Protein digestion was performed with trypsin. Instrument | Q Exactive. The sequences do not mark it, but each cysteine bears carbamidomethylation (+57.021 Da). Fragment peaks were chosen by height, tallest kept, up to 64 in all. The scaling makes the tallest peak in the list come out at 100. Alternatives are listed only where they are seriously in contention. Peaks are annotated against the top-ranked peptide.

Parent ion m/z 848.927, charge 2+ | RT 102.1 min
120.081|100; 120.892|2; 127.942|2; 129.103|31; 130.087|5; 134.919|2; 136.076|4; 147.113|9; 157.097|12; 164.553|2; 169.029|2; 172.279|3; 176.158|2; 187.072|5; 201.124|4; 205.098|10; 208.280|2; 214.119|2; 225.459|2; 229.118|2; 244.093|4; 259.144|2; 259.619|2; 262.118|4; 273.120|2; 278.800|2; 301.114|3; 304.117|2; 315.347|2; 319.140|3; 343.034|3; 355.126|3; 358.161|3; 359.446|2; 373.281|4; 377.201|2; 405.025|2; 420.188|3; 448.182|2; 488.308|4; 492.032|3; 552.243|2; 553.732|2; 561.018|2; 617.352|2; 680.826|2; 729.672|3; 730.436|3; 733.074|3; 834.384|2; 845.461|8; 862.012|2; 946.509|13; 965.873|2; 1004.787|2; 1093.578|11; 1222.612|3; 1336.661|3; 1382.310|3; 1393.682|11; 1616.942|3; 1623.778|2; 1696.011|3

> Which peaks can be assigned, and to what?
147.113 [y1 +K], 373.281 [y3 +LI], 488.308 [y4 +D], 617.352 [y5 +E], 730.436 [y6 +L], 845.461 [y7 +D], 946.509 [y8 +T], 1093.578 [y9 +F], 1222.612 [y10 +E], 1336.661 [y12 +GG], 1393.682 [y13 +G], 157.097 [b2 +GV], 130.087 [y1-NH3], 834.384 [b9-H2O], 129.103 [a2], 187.072 [internal-GE], 201.124 [internal-DL-CO], 205.098 [internal-FG], 229.118 [internal-DL], 244.093 [internal-GGE], 262.118 [internal-FGG], 301.114 [internal-GGGE], 319.140 [internal-FGGG], 358.161 [internal-DLE], 120.081 [imm F]

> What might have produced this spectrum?
GVFGGGEFTDLEDLIK (confidence 99%)